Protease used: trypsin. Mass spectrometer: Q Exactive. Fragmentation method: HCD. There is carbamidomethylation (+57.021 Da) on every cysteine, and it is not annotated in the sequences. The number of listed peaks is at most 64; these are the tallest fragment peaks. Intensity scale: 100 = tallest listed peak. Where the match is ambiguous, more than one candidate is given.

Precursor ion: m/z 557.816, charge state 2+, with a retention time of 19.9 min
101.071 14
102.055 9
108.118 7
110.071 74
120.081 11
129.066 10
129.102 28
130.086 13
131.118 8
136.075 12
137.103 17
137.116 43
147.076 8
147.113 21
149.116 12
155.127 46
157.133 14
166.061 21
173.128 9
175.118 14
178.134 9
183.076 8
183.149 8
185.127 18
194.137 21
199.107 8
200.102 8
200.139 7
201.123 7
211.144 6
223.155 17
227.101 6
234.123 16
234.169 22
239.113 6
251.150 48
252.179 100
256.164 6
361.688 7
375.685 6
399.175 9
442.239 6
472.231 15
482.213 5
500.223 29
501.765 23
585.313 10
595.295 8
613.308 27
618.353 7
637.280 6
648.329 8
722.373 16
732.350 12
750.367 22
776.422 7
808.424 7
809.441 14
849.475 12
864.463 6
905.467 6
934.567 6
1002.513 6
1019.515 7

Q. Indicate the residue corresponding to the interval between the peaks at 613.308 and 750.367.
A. Taking the difference yields 137.059, in agreement with histidine (H), residue mass 137.059.

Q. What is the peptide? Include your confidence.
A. LHTNFHIPK[Label:13C(6)15N(2)]
P(correct): 99%

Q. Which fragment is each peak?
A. 252.179 [y2], 110.071 [immonium H], 251.150 [b2], 155.127 [y1], 137.116 [y1-H2O], 500.223 [int. HTNF], 613.308 [b5], 750.367 [b6], 234.169 [y2-H2O], 223.155 [a2], 722.373 [a6], 732.350 [b6-H2O], 120.081 [immonium F], 585.313 [a5], 399.175 [int. NFH], 595.295 [b5-H2O], 375.685 [b6(2+)]

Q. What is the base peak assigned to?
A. The peak at m/z 252.179 is assigned to y2, which represents the last 2 residues (PK), charge 1+.